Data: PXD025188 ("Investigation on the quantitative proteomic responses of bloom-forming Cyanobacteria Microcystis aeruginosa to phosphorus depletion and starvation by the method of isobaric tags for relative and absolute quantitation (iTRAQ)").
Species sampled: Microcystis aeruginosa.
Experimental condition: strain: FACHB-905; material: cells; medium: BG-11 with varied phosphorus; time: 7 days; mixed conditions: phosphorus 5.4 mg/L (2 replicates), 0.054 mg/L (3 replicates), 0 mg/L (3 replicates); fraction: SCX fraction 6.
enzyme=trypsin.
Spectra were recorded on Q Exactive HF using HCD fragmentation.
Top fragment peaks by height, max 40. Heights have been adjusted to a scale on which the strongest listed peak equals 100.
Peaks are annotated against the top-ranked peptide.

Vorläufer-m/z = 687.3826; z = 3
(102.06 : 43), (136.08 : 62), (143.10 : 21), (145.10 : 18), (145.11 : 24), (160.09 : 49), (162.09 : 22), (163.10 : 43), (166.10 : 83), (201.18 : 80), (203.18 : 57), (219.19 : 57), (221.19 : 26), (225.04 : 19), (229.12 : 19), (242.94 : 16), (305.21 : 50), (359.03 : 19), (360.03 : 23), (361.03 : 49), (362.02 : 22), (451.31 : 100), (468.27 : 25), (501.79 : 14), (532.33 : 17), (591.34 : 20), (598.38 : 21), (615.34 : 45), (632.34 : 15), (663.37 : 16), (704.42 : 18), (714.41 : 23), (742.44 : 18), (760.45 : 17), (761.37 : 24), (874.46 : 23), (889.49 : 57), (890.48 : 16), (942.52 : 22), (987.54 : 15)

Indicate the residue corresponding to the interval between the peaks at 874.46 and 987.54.
It works out to 113.08, which fits leucine or isoleucine (L/I) (residue mass 113.08).

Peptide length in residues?
It contains 17 residues.

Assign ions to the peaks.
160.09 [y3(2+)], 632.34 [y6], 761.37 [y7], 874.46 [y8], 987.54 [y9], 532.33 [b3], 760.45 [b5], 889.49 [b6], 742.44 [b5-H2O], 102.06 [immonium E], 305.21 [tag ion]

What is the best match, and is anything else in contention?
(+304.21)-GGIIDELALIEALESGR [99%]